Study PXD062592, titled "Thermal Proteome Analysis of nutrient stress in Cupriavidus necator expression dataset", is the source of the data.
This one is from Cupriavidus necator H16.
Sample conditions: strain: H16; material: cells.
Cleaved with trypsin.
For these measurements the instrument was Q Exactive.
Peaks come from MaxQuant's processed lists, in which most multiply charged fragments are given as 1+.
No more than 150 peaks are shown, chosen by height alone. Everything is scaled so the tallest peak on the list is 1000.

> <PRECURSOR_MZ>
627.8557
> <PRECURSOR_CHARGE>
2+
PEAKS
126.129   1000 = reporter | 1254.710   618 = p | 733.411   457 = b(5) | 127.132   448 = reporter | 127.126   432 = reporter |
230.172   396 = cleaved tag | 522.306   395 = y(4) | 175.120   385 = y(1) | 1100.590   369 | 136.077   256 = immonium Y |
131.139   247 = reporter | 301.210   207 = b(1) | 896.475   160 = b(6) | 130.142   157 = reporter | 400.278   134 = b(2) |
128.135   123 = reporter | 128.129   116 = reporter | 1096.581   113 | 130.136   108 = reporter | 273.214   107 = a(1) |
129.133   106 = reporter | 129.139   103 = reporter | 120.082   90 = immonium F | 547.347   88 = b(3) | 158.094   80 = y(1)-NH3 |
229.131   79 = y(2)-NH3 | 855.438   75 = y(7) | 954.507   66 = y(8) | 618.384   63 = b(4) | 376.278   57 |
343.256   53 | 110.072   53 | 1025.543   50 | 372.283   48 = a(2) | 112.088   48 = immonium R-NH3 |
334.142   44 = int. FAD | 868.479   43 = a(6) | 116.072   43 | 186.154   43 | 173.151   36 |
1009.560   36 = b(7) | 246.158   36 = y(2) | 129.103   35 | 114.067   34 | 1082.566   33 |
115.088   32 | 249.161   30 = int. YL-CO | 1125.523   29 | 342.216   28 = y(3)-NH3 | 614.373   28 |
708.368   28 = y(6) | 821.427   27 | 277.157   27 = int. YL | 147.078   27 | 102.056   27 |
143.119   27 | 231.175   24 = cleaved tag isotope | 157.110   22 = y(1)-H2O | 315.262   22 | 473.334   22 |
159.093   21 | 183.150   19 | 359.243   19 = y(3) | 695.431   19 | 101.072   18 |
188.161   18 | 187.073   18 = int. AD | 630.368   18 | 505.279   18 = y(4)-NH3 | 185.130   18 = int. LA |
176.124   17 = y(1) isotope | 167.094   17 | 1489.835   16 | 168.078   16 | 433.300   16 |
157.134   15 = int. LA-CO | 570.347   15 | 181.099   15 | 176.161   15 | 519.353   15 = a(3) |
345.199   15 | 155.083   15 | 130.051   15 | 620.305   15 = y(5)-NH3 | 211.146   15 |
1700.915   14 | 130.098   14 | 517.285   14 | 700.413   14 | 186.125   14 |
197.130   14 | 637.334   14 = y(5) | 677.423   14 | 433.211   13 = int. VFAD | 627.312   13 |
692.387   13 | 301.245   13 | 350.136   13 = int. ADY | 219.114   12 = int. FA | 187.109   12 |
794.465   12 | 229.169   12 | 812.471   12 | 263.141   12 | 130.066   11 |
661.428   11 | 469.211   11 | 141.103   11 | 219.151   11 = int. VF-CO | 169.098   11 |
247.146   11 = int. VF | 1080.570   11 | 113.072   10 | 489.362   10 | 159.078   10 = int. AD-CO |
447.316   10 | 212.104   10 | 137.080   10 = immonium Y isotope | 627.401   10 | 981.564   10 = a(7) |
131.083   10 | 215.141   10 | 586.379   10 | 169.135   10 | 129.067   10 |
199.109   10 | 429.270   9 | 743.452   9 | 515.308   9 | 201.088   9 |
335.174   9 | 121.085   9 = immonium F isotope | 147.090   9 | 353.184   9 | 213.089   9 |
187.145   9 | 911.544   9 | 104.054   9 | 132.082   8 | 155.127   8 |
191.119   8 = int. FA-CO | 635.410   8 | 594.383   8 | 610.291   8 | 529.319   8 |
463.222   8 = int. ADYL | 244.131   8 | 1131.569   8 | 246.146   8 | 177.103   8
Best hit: [TMT6plex]-AVFADYLAR [high]
PTMs: a TMT 6/10/11-plex tag on the N-terminus | Molecular formula: C56[13C]4H92N13[15N]O15 | Error: -0.2 ppm | Share of listed intensity explained: 78% | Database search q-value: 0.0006 | Order taken from the database: none